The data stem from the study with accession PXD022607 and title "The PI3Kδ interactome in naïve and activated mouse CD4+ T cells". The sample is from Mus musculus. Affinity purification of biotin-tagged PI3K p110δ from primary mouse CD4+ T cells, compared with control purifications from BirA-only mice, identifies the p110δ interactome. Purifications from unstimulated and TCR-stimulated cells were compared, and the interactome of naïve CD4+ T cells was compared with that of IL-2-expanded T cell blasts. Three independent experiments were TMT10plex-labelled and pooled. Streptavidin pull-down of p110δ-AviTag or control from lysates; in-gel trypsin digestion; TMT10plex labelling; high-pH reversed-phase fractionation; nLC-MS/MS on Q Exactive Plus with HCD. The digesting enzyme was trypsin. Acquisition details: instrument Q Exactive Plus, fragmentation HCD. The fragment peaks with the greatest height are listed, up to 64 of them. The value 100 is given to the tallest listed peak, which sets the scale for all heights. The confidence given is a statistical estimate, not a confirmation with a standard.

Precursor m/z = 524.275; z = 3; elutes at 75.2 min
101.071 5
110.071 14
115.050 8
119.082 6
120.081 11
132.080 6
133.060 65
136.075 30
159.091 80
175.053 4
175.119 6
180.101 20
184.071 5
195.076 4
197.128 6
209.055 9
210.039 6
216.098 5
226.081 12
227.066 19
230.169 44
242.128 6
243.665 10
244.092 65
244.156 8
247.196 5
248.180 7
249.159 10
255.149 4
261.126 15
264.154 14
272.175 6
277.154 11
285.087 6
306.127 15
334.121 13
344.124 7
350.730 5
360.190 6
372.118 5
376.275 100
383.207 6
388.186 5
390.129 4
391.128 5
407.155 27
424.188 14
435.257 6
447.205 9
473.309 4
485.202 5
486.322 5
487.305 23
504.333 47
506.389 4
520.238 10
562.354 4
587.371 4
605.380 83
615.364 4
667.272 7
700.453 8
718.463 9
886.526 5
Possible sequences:
  DQYLM(ox)WLTQK(tmt) (0.95)
Theoretical neutral mass: 1569.8064 Da; Intensity explained: 71%; Protein match: Phosphatidylinositol 3-kinase regulatory subunit alpha (Pik3r1, P26450); Location: 578-587; Order not shown by the fragments: D1-Q2
Annotated peaks: 101.071 Q immonium, 136.075 Y immonium, 159.091 W immonium, 216.098 a2, 226.081 b2-H2O, 227.066 b2-NH3, 230.169 intact tag, 244.092 b2, 244.156 y2-NH3²⁺, 249.159 internal-YL-CO, 261.126 internal-LM(ox), 277.154 internal-YL, 306.127 internal-M(ox)W-CO, 334.121 internal-M(ox)W, 350.730 y4-H2O²⁺, 376.275 y1, 390.129 b3-NH3, 407.155 b3, 424.188 internal-YLM(ox), 447.205 internal-LM(ox)W, 486.322 y2-H2O, 487.305 y2-NH3, 504.333 y2, 520.238 b4, 587.371 y3-H2O, 605.380 y3, 667.272 b5, 700.453 y4-H2O, 718.463 y4, 886.526 y5-H2O